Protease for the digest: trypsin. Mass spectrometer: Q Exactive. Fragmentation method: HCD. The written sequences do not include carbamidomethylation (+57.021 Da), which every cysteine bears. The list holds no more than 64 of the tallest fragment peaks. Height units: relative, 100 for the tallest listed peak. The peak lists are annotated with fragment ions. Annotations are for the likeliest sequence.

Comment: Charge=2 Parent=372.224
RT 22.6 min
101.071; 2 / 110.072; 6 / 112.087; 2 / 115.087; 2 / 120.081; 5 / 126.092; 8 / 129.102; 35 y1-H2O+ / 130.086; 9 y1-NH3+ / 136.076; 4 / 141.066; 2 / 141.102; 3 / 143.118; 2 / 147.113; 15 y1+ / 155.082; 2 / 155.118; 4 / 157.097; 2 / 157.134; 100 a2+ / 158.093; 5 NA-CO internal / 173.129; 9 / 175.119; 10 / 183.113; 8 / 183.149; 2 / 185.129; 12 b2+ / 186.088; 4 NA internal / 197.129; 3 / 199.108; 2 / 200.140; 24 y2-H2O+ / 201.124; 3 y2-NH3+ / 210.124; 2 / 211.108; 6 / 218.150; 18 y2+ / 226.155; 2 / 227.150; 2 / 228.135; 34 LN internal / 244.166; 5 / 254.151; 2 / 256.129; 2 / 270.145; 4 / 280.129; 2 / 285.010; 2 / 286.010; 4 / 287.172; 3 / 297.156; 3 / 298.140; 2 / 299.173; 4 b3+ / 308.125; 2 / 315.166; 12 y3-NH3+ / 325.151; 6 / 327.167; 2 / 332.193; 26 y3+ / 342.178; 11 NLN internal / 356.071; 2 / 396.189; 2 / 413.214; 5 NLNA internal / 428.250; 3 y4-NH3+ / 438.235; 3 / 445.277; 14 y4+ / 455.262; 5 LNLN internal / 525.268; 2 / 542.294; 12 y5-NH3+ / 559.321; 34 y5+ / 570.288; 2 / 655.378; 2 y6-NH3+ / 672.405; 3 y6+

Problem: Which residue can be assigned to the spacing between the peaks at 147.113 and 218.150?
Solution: It works out to 71.037, which fits alanine (A) (residue mass 71.037).

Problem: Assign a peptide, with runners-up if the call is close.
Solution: ALNLNAK (confidence 0.99)